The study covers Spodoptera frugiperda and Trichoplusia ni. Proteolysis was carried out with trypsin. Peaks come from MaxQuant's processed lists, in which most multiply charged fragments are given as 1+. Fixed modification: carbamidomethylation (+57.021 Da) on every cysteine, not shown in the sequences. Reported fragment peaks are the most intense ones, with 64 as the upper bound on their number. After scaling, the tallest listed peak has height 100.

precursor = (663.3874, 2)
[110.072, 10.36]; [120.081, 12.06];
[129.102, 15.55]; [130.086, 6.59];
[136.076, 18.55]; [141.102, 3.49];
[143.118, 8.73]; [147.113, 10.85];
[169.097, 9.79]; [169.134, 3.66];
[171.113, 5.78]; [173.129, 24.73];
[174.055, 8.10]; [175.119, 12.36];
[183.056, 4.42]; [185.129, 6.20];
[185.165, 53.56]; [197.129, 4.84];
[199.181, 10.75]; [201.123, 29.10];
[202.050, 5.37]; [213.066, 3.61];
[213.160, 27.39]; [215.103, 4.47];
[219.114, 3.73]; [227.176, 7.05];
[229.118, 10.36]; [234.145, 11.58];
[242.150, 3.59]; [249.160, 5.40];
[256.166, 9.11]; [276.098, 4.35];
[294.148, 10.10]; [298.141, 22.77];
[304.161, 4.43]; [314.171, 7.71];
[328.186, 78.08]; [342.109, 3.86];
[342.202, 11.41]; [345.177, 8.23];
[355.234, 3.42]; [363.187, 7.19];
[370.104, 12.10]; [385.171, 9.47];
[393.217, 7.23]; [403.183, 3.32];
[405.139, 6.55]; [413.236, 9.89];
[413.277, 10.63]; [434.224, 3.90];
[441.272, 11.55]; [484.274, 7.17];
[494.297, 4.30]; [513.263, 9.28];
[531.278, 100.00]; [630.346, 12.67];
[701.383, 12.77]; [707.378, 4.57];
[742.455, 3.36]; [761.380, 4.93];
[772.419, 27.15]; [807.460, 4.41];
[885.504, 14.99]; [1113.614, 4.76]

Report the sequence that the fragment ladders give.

A precursor at m/z 663.3874 with charge 2+ means a neutral mass of 1324.760 Da.

y ladder as read from the C-terminus, with water plus a proton (19.018) as the base:
y1 147.113: +128.095 = K
y2 234.145: +87.032 = S
y3 363.187: +129.042 = E
y4 434.224: +71.037 = A
y5 531.278: +97.054 = P
y6 630.346: +99.068 = V
y7 701.383: +71.037 = A
y8 772.419: +71.036 = A
y9 885.504: +113.085 = L/I
y11 1113.614: +228.110 = a gap that fits D + L/I, or E + V, or M + P (order open)
Last y ion to MH+: 212.15 = a gap that fits L/I + V (order open)

b ladder as read from the N-terminus, with a proton (1.007) as the base:
b2 213.160: +212.153 = a gap that fits L/I + V (order open)
b3 328.186: +115.026 = D
b4 441.272: +113.086 = L/I

These singly charged ions give only part of the sequence: <gap 212.153>DLLAAVPAESK. Mass does not tell L from I, so L stands for either.

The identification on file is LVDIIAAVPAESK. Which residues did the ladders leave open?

LV accounts for the 212.153 gap (calc. 212.152).
The whole peptide comes to 1324.760 Da, against 1324.760 measured.

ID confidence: 99%
Explained peaks:
129.102	y(1)-H2O
130.086	y(1)-NH3
141.102	int. PA-CO
143.118	int. AV-CO
147.113	y(1)
169.097	int. PA
169.134	int. VP-CO
171.113	int. AV
185.129	int. IA
185.165	a(2)
197.129	int. VP
199.181	int. II-CO
201.123	int. DI-CO
213.160	b(2)
215.103	int. VD
227.176	int. II
229.118	int. DI
234.145	y(2)
242.150	int. AAV
256.166	int. IAA
298.141	int. PAE
328.186	b(3)
342.202	int. DII
345.177	y(3)-H2O
355.234	int. IAAV
363.187	y(3)
385.171	int. PAES
413.236	int. DIIA
413.277	a(4)
434.224	y(4)
441.272	b(4)
513.263	y(5)-H2O
531.278	y(5)
630.346	y(6)
701.383	y(7)
772.419	y(8)
885.504	y(9)
1113.614	y(11)